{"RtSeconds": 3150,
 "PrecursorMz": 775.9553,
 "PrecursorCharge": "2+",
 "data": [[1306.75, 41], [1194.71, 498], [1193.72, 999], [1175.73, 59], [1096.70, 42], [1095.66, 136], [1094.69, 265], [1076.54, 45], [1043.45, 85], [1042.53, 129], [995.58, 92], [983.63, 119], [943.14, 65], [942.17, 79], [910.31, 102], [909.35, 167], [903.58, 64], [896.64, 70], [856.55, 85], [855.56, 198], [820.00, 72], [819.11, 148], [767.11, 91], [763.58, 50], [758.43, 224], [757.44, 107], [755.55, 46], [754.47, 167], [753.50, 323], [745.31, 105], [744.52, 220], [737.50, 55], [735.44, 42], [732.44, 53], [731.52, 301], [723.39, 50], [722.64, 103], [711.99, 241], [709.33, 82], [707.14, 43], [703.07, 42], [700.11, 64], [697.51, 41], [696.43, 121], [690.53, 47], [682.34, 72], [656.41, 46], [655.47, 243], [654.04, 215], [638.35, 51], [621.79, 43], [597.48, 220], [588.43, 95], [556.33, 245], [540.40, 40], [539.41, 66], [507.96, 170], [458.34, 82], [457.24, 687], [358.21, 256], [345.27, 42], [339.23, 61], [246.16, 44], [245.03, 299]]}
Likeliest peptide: PFIPLQTVVVPQGR (confidence 0.99)
Modifications: none | Chemical formula: C73H119N19O18 | Calculated monoisotopic mass: 1549.8980 Da | Mass error: -1.3 ppm | Share of listed intensity explained: 60% | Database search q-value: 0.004 | Protein: 50S ribosomal protein L16, putative (Tb07.5F10.790, Q57UM6) | Protein positions: 146-159 | Measured neutral mass: 1549.896 Da | Order not fixed by the main ion series: P1-F2, P4-L5, P11-R14
Fragment assignments: 245.03 = b2 | 358.21 = b3 | 457.24 = y4 | 458.34 = y4 13C | 556.33 = y5 | 588.43 = y11-H2O^2+ | 597.48 = y11^2+ | 638.35 = y6-NH3 | 654.04 = y12^2+ | 655.47 = y6 | 656.41 = y6 13C | 696.43 = b6 | 697.51 = b6 13C | 737.50 = y7-NH3 | 754.47 = y7 | 755.55 = y7 13C | 767.11 = p-H2O^2+ | 855.56 = y8 | 856.55 = y8 13C | 896.64 = b8 | 983.63 = y9 | 995.58 = b9 | 1094.69 = b10 | 1095.66 = b10 13C | 1175.73 = y11-H2O | 1193.72 = y11 | 1194.71 = y11 13C | 1306.75 = y12

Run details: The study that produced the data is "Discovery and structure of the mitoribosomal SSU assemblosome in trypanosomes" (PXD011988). Sample from Trypanosoma brucei brucei TREU927. The peptides result from digestion with trypsin. Which instrument? LTQ Orbitrap Elite. Fragments were measured at unit resolution, so match them within 0.5 m/z.